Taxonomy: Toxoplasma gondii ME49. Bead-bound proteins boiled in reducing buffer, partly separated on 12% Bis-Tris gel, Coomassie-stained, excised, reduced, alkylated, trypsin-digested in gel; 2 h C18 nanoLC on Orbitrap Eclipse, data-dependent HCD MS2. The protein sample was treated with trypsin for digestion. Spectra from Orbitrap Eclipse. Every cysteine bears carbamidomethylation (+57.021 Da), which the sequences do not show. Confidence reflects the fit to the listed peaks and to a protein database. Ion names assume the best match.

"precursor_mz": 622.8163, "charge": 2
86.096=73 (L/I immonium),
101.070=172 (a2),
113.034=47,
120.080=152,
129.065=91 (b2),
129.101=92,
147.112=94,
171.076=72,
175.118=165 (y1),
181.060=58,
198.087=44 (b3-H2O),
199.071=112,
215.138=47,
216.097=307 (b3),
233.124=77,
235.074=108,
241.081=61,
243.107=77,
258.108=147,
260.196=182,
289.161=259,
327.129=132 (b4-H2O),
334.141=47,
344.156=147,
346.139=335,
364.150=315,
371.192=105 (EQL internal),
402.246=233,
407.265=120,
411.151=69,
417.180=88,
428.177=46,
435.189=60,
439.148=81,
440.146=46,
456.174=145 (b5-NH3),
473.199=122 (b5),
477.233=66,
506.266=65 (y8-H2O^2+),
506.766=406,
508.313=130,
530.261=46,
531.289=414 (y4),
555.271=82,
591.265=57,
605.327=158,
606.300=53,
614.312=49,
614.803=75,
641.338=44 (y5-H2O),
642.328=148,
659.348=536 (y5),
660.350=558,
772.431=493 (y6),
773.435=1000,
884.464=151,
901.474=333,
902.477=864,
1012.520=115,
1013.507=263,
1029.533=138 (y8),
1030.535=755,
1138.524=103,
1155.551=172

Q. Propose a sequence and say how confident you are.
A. GASEQLQQDIR
Certainty: 0.90
Competing matches: GASQELQQDIR, 0.05

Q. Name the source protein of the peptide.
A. Transmembrane protein (TGRH88_071510, A0A7J6K4G9), residues 392 to 402.